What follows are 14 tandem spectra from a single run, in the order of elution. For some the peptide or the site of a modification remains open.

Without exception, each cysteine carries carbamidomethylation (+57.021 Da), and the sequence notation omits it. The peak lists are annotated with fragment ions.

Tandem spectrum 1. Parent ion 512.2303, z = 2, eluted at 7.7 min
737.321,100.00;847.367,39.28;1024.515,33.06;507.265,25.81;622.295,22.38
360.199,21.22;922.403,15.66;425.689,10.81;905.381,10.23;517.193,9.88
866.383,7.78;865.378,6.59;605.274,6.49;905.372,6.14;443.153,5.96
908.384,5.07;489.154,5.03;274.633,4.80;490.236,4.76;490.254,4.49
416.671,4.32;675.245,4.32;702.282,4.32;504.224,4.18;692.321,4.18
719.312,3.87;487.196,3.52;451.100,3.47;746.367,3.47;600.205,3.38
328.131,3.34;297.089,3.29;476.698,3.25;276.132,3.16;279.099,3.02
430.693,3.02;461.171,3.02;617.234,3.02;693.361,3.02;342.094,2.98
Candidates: not identified

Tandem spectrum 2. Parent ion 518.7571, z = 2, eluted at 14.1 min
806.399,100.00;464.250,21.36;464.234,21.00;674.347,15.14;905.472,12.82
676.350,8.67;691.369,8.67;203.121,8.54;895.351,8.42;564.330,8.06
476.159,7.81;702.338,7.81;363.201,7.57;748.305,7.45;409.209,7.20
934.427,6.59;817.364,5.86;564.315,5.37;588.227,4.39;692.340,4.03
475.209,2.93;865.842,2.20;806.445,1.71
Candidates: not identified

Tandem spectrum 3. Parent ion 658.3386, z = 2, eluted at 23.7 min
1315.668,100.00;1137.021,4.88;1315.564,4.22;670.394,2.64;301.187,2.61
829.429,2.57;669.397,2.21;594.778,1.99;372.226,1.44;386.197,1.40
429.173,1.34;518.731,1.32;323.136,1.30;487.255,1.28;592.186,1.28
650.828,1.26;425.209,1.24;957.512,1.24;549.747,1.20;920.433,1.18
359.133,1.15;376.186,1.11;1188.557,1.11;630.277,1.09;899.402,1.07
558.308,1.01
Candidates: none found

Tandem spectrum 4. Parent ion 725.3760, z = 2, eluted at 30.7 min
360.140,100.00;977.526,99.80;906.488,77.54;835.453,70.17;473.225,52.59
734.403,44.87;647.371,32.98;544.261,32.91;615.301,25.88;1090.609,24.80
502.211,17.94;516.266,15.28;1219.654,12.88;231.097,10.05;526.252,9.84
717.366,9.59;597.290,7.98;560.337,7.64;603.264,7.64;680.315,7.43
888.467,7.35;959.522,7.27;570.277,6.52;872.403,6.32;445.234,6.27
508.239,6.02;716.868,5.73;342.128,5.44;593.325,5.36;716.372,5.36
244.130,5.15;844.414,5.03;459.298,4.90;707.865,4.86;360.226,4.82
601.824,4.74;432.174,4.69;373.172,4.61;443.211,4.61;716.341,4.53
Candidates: no reliable match
Some peaks fit a peptide that may have been co-isolated: TQEIAATSSTVNVK, charge 2, m/z 724.88; its peaks: y3 (360.226) | y5 (560.337) | y6 (647.371) | y7 (734.403) | y8 (835.453) | y9 (906.488) | y10 (977.526) | y11 (1090.609) | y12 (1219.654)

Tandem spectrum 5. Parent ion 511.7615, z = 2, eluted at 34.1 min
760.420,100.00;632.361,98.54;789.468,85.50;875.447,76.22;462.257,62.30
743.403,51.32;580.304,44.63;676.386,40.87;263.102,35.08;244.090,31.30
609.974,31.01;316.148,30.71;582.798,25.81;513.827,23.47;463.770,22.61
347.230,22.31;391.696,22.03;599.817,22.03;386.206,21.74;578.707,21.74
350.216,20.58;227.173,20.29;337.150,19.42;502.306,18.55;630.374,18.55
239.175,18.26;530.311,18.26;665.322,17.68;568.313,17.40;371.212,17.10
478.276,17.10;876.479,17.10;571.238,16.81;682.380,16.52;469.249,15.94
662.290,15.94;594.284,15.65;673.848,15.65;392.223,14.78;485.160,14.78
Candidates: none found

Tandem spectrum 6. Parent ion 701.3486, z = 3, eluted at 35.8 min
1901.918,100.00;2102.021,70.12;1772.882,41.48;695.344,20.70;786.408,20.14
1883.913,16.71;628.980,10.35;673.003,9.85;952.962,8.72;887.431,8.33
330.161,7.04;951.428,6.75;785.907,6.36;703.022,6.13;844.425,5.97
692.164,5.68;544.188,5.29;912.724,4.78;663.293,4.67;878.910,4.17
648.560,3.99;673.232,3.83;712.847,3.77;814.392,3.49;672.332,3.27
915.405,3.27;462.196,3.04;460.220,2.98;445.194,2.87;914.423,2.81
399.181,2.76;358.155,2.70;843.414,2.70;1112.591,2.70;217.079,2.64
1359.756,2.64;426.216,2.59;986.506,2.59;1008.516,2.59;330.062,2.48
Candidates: unidentified

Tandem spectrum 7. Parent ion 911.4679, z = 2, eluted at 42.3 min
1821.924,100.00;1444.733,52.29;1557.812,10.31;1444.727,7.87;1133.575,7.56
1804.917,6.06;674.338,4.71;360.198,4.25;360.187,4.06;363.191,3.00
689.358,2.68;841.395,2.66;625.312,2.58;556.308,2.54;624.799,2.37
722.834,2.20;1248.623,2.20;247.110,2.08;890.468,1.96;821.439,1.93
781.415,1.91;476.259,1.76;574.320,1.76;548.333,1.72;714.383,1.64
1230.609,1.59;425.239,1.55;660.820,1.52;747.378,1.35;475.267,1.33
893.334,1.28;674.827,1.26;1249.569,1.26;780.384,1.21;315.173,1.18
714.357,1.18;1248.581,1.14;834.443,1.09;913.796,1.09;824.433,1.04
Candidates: unidentified

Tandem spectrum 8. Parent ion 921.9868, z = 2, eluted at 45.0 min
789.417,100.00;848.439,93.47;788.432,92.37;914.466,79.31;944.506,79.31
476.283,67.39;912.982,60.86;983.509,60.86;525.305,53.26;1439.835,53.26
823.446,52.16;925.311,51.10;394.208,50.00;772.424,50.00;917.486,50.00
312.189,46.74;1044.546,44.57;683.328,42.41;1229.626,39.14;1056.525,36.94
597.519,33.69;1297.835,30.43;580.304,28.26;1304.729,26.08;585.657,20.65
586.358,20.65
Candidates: unassigned

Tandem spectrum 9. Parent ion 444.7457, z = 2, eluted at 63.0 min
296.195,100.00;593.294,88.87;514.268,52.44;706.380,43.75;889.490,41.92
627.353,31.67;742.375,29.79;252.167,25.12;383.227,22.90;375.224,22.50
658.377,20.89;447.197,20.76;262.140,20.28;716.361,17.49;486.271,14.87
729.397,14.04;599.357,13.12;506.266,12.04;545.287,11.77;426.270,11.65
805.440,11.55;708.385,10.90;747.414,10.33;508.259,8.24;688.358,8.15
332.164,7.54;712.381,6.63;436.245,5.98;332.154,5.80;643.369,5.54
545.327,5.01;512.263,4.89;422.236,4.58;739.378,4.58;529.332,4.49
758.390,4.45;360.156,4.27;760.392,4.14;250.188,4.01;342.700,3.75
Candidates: none found

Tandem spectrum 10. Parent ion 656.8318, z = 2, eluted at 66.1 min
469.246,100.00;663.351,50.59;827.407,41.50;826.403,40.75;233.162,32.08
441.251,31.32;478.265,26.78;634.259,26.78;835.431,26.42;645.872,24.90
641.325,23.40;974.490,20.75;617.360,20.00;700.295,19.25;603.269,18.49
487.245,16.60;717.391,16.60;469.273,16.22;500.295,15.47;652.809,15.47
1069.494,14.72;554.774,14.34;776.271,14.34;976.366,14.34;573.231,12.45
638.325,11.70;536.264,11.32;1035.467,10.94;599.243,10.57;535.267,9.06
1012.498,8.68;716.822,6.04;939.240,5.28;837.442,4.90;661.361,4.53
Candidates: unidentified

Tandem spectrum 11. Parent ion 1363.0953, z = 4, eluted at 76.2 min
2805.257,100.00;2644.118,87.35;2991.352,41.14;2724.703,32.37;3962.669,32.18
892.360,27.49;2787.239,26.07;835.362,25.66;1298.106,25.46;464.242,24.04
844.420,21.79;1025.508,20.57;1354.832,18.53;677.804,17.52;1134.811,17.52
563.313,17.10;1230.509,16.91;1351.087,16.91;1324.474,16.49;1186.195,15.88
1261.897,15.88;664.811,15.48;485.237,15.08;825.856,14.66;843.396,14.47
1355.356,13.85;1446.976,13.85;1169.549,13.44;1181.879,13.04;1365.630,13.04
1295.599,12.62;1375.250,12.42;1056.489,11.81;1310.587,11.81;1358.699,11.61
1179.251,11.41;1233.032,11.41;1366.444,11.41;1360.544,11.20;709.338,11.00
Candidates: no reliable match

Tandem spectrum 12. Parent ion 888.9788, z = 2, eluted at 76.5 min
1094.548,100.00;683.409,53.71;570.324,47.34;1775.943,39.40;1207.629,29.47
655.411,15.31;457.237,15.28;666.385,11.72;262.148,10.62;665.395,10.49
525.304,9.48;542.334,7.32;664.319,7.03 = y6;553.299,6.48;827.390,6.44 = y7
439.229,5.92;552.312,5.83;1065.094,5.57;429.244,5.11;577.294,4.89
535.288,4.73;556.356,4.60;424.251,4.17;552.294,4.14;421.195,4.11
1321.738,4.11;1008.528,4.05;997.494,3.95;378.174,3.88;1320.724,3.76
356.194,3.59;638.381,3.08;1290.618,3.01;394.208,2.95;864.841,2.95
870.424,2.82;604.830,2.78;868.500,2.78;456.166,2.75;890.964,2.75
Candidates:
#1 EQPLLQKLYAAYPDK (50%)

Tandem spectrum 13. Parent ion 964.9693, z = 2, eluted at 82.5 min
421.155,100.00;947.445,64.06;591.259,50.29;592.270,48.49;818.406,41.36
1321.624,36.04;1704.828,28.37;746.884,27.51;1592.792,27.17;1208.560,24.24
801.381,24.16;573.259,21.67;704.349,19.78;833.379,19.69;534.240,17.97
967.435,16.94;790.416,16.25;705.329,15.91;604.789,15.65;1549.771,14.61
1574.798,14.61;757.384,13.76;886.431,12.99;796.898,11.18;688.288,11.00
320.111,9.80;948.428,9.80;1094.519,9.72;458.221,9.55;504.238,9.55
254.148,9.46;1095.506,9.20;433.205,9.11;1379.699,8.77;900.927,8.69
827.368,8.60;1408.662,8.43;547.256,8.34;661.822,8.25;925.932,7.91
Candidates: no confident match

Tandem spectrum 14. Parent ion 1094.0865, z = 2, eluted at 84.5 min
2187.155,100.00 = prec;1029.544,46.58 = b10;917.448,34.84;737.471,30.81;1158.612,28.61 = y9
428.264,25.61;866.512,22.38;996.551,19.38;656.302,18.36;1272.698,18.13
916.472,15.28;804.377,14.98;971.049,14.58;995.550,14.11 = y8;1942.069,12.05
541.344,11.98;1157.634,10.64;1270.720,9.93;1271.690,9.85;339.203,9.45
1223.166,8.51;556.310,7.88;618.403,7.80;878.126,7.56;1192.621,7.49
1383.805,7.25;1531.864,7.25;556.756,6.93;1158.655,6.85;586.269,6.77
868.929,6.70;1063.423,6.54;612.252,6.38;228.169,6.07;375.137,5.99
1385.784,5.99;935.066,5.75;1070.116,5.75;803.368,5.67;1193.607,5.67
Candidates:
#1 SQNIILTTGTYDLIKDHVR (60%)

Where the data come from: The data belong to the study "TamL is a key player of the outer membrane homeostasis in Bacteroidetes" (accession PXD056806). The sample is from Flavobacterium johnsoniae. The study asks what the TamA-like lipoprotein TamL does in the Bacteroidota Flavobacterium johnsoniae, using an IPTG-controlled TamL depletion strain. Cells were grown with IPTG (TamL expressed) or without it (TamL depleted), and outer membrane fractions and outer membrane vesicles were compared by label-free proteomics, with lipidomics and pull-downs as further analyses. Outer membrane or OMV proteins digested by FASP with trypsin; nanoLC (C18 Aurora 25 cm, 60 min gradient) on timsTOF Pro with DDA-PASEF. Sample details: medium: CYE medium. Digestion: trypsin. These spectra were measured on timsTOF Pro.